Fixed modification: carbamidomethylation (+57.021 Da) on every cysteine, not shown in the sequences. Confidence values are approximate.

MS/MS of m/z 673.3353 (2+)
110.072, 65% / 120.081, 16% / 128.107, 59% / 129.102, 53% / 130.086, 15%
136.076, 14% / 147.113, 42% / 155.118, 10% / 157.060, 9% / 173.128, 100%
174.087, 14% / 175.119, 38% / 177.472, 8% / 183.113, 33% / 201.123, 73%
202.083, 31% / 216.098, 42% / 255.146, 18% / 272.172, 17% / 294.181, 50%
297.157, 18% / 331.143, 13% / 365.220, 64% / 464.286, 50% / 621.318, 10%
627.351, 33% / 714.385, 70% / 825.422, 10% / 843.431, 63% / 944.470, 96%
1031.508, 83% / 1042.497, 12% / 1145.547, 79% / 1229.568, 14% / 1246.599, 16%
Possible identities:
* VTNSTESYVAFK: 0.99
Modified residues: none
Elemental formula: C60H92N14O21
Calculated monoisotopic mass: 1344.6561 Da
Precursor error: -0.1 ppm
Explained intensity: 81%
Backbone bonds with an ion: 11 of 11
Source protein: MSP domain-containing protein (LOC101245870, A0A3Q7HUF7)
Position in protein: 32-43
Protein's organism: Solanum lycopersicum
Neutral mass: 1344.656 Da
Order not fixed by the main ion series: none
Fragment ions: 173.128 is a2, 944.470 is y8, 1031.508 is y9, 1145.547 is y10, 201.123 is b2, 714.385 is y6, 365.220 is y3, 843.431 is y7, 129.102 is y1-18, 464.286 is y4, 294.181 is y2, 147.113 is y1, 216.098 is int. TN, 183.113 is b2-18, 627.351 is y5, 202.083 is int. NS, 297.157 is b3-18, 120.081 is imm. F, 1246.599 is y11, 130.086 is y1-17, 136.076 is imm. Y, 1229.568 is y11-17, 174.087 is int. NS-28, 825.422 is y7-18

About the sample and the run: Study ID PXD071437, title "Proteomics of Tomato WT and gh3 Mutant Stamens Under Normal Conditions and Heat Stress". Sample source (organism): Solanum lycopersicum. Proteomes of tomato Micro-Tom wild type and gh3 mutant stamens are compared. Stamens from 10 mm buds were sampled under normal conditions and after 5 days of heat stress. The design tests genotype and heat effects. Experimental condition: strain: Micro-Tom; material: stamens from 10 mm floral buds. Digestion: trypsin. Instrument of acquisition: Q Exactive.